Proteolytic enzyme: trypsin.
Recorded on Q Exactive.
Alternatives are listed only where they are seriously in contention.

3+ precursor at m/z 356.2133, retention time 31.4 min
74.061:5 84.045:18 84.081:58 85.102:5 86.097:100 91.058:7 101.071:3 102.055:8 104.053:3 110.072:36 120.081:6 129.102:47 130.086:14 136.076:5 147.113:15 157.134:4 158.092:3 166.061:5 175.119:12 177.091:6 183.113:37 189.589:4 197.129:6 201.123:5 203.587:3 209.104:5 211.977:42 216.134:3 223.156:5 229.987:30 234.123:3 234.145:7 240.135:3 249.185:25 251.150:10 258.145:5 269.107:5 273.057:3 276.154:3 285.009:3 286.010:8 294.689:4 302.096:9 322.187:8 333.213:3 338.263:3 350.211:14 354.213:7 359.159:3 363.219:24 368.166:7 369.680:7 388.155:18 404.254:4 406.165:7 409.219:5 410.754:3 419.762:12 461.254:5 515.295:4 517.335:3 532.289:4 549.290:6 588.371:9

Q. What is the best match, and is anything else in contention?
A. EVLHALKEK (99%)

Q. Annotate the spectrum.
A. 74.061 y1(2+) | 84.045 immonium E-H2O | 84.081 immonium K-NH3 | 86.097 immonium L/I | 102.055 a1 | 110.072 immonium H | 129.102 y1-H2O | 130.086 y1-NH3 | 147.113 y1 | 201.123 a2 | 240.135 b4(2+) | 258.145 y2-H2O | 276.154 y2 | 294.689 y5(2+) | 322.187 internal-LHA | 350.211 precursor-H2O(3+) | 354.213 y6-H2O(2+) | 363.219 y6(2+) | 404.254 y3 | 410.754 y7-H2O(2+) | 419.762 y7(2+) | 461.254 b4-H2O | 517.335 y4 | 532.289 b5-H2O | 588.371 y5

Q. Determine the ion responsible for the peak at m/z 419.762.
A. For m/z 419.762, the assignment is y7(2+): the last 7 residues (LHALKEK), charge 2+.

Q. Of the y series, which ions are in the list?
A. y1, y2, y3, y4, y5, y6 and y7.

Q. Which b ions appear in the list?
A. b4.

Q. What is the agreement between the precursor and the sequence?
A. Against the calculated m/z of 356.2134, the error is -0.2 ppm.